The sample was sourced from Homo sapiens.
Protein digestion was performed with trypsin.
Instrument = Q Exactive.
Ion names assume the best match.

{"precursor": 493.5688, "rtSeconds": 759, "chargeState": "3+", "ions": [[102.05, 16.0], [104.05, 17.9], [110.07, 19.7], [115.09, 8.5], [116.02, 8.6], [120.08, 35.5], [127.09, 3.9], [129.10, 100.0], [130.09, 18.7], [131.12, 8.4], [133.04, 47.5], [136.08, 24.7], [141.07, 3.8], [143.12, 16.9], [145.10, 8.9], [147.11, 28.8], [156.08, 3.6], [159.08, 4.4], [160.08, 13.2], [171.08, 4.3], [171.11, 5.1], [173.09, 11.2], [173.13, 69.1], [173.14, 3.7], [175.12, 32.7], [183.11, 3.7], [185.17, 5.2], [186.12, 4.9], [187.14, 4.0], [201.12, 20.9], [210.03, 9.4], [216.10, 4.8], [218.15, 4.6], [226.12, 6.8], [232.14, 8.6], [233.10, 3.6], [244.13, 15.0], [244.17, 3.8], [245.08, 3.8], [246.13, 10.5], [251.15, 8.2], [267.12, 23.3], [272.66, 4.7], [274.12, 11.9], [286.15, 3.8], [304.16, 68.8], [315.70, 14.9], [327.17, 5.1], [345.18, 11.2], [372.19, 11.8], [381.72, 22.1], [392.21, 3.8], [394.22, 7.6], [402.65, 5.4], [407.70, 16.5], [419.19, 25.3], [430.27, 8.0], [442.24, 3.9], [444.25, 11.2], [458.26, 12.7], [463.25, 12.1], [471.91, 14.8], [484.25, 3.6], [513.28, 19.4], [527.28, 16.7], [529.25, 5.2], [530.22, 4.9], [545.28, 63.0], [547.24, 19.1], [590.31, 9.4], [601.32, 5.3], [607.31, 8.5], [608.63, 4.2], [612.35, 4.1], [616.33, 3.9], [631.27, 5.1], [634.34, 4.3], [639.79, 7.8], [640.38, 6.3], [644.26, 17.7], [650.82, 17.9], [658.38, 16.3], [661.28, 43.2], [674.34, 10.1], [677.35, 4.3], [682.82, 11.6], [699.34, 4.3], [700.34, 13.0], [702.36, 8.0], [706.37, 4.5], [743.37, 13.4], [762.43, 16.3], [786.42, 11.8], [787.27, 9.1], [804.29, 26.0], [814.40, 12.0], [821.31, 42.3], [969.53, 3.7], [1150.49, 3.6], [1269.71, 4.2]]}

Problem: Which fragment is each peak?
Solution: 102.05 -> E immonium, 133.04 -> C(cam) immonium, 173.13 -> a2, 175.12 -> y1, 183.11 -> b2-H2O, 201.12 -> b2, 274.12 -> y4^2, 286.15 -> y2-H2O, 304.16 -> y2, 327.17 -> internal KDT-H2O, 345.18 -> internal KDT, 402.65 -> y6-NH3^2, 419.19 -> y3, 444.25 -> b4, 458.26 -> internal IKDT, 527.28 -> b5-H2O, 530.22 -> y4-NH3, 547.24 -> y4, 631.27 -> y10-NH3^2, 639.79 -> y10^2, 640.38 -> b6-H2O, 644.26 -> y5-NH3, 658.38 -> b6, 661.28 -> y5, 804.29 -> y6-NH3, 821.31 -> y6, 1150.49 -> y9

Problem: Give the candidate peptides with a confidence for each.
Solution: SIKDTIC[+57.0215]NQDER 0.99

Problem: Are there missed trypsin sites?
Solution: Cleavage did not occur after K3; the total is 1.

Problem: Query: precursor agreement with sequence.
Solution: Theoretical m/z = 493.5683, thus error = +1.0 ppm.

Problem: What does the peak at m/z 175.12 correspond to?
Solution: The ion at m/z 175.12 is y1, corresponding to the last residue (R), charge 1+.

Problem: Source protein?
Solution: Coronin-1C (CORO1C, Q9ULV4), residues 450 to 461.